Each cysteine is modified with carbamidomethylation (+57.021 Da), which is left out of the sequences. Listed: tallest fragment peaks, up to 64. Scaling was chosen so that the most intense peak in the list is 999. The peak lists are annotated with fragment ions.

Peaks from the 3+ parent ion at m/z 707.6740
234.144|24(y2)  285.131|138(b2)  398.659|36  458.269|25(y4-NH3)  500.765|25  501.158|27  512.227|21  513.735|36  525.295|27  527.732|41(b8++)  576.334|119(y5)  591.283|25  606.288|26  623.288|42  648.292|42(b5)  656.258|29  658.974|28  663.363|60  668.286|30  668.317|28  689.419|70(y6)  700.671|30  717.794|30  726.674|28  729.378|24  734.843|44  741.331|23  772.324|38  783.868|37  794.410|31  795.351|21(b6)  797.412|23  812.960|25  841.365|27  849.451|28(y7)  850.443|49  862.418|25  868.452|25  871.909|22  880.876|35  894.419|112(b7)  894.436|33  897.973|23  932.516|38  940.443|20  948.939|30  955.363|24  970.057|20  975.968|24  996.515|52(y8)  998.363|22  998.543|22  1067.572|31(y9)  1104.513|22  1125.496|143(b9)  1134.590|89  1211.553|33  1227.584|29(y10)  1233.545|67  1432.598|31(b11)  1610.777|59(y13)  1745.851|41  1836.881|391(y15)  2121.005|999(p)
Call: FHPEHFVCAFCLTQLSK, confident, 99%
Mods: only the fixed ones
Molecular formula: C97H141N25O25S2
Theoretical neutral mass: 2119.9972 Da
Precursor error: +1.4 ppm
Explained intensity: 62%
Bond coverage: 11 of 16
Species: Homo sapiens
Order not shown by the fragments: F1-H2, P3-E4, T13-L15, S16-K17

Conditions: The sample was taken from Homo sapiens. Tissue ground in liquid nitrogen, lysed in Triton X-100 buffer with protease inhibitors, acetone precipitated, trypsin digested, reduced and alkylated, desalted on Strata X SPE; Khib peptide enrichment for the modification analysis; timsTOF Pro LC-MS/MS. Digestion of the proteins employed trypsin. The measurements were made on timsTOF Pro. Charge deconvolution was applied to those fragments whose charge was readable.